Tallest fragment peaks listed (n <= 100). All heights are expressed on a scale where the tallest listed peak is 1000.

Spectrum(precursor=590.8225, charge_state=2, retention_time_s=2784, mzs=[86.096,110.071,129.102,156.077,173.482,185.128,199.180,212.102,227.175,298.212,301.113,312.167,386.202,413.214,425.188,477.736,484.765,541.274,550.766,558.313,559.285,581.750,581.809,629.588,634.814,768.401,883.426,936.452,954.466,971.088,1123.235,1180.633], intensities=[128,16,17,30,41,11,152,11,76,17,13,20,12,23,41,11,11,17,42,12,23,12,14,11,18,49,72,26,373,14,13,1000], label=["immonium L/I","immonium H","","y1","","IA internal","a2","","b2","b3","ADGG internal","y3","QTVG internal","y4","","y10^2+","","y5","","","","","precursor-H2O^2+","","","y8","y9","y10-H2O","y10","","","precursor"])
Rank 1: IIADGGIQTVGH
Confidence: 99%
PTMs: none | Precursor mass error: +4.8 ppm | Intensity explained: 89% | Cleavages seen: 7 of 11 | Measured neutral mass: 1179.630 Da

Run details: The sample comes from Homo sapiens. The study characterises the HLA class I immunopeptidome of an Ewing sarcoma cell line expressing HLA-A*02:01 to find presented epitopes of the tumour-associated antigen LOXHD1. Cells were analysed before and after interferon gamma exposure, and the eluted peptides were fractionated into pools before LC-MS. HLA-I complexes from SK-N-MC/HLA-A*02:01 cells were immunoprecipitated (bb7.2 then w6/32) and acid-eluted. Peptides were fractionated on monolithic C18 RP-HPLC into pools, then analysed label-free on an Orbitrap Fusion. Recorded for this sample: run type: fraction series; strain: SK-N-MC expressing HLA-A*02:01; material: cells; health: Ewing sarcoma; treatment: untreated; extract: HLA class I peptides (bb7.2 immunoprecipitation); fraction: 4. Sample preparation did not include digestion with a protease. Instrument of acquisition: Orbitrap Fusion.